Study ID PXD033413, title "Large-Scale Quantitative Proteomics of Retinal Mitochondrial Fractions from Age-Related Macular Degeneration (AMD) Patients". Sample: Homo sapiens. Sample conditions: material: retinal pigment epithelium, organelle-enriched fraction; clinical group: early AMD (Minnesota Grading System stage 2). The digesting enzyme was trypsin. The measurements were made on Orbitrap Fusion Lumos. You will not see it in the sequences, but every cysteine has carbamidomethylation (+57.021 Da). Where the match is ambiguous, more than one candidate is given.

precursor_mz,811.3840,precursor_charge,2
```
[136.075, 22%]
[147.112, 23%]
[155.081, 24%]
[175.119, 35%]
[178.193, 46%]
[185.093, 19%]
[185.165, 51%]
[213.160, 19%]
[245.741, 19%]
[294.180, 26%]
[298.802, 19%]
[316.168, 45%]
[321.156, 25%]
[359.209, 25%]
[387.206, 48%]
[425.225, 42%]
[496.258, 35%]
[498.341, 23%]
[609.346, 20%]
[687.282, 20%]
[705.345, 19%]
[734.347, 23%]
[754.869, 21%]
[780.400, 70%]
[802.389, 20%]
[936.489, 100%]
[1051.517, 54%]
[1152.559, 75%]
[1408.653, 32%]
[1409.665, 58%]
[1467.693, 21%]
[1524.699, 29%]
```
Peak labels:
- y1+, 175.12
- y7+, 780.40
- y9+, 936.49
- y10+, 1051.52
- y11+, 1152.56
- y14+, 1467.69
- y14++, 734.35
- y15+, 1524.70
- b2+, 155.08
- b4-H2O+, 321.16
- int PS, 185.09
Best candidate: PGPSMTDGVSSGFLNR (confidence 0.90)
Modifications: none
Formula: C68H108N20O24S
Monoisotopic mass: 1620.7566 Da
Error: -1.9 ppm
Share of listed intensity explained: 43%
Cleavages seen: 7 of 15
Measured neutral mass: 1620.753 Da
Stretches of unproven order: P3-M5, G8-V9, S10-N15